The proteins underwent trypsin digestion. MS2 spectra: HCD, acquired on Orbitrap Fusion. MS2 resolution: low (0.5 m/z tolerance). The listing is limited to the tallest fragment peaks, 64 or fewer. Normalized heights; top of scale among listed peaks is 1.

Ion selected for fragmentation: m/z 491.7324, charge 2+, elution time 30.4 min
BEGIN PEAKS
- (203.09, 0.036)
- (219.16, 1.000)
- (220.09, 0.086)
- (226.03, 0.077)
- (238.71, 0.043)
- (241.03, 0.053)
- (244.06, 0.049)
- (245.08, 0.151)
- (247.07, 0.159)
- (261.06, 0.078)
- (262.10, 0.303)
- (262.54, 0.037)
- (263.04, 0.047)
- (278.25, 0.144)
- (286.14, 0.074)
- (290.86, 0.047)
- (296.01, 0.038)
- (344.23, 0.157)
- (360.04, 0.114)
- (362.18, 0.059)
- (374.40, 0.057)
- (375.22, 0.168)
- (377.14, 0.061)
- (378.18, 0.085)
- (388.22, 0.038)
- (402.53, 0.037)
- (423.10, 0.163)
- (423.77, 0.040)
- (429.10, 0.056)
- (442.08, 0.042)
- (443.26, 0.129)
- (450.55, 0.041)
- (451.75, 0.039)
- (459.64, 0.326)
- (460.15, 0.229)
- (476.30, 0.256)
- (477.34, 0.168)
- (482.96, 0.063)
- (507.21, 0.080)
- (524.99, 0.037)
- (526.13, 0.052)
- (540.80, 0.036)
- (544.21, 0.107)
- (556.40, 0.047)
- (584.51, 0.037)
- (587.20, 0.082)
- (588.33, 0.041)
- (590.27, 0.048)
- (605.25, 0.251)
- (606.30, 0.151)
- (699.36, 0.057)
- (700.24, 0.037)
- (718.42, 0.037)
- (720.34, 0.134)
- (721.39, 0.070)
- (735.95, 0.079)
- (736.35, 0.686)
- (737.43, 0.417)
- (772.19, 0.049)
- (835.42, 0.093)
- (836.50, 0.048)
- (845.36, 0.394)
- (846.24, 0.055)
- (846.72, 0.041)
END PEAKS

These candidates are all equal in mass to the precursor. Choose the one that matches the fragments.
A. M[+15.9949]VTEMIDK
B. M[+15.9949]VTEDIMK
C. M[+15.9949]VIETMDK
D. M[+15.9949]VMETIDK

Choice D, M[+15.9949]VMETIDK. Matched b and y ions stand at 8 for A, 6 for B, 8 for C and 11 for D.

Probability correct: 99%
Peak identities: {"y2": 262.10, "y3": 375.22, "y4": 476.30, "y5": 605.25, "y6": 736.35, "y7": 835.42, "b2": 247.07, "b3": 378.18, "b4": 507.21, "y2-NH3": 245.08, "y6-H2O": 718.42, "b3-H2O": 360.04, "b5-H2O": 590.27, "a2": 219.16, "y6 isotope": 737.43, "y7 isotope": 836.50}